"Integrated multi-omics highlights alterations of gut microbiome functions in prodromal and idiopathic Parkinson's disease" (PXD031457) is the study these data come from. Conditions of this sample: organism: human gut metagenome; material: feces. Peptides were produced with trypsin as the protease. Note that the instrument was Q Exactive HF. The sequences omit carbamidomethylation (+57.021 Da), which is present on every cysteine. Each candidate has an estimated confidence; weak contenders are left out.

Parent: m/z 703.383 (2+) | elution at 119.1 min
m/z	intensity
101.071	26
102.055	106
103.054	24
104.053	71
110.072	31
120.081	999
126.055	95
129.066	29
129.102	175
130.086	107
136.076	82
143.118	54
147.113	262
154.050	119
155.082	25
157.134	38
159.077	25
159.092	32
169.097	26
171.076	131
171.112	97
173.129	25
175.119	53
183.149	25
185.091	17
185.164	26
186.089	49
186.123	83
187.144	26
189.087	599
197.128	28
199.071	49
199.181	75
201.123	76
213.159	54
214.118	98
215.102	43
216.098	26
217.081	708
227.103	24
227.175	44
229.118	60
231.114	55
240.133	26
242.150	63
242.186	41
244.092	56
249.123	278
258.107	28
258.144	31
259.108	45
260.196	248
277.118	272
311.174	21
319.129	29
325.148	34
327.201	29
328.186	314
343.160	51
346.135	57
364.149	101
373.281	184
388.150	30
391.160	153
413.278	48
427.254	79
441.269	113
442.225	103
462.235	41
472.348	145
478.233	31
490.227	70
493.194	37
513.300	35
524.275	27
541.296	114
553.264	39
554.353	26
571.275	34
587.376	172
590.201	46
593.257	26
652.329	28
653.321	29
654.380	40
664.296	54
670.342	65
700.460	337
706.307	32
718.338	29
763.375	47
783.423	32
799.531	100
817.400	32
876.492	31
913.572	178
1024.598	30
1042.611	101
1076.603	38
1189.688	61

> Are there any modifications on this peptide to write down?
No, none.

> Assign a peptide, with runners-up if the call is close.
SEFENVIDVILK (prob. 0.99)

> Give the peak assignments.
Imm-E = 102.055, Imm-F = 120.081, y1-H2O = 129.102, y1-NH3 = 130.086, y1 = 147.113, internal VI-CO = 185.164, internal NV-CO = 186.123, a2 = 189.087, b2-H2O = 199.071, internal IL-CO = 199.181, internal ID-CO = 201.123, internal VI = 213.159, internal NV = 214.118, internal DV = 215.102, internal EN-CO = 216.098, b2 = 217.081, internal IL = 227.175, internal ID = 229.118, y2-H2O = 242.186, internal EN = 244.092, internal EF-CO = 249.123, internal EF-H2O = 259.108, y2 = 260.196, internal EF = 277.118, internal ENV-H2O = 325.148, internal NVI = 327.201, internal VID = 328.186, internal ENV = 343.160, b3-H2O = 346.135, b3 = 364.149, y3 = 373.281, internal FEN = 391.160, internal VIDV = 427.254, internal IDVI = 441.269, y4 = 472.348, internal FENV = 490.227, b4 = 493.194, y9-NH3^2 = 513.300, y5 = 587.376, b5-NH3 = 590.201, y6 = 700.460, b6 = 706.307, y7 = 799.531, y8 = 913.572, y9-H2O = 1024.598, y9 = 1042.611, y10 = 1189.688

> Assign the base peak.
The signal at m/z 120.081 corresponds to Imm-F, namely the immonium ion of phenylalanine.

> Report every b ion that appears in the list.
b2, b3, b4 and b6.

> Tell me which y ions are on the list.
y1, y2, y3, y4, y5, y6, y7, y8, y9 and y10.

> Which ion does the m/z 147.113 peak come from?
Peak m/z 147.113 -> y1: the last residue (K), charge 1+.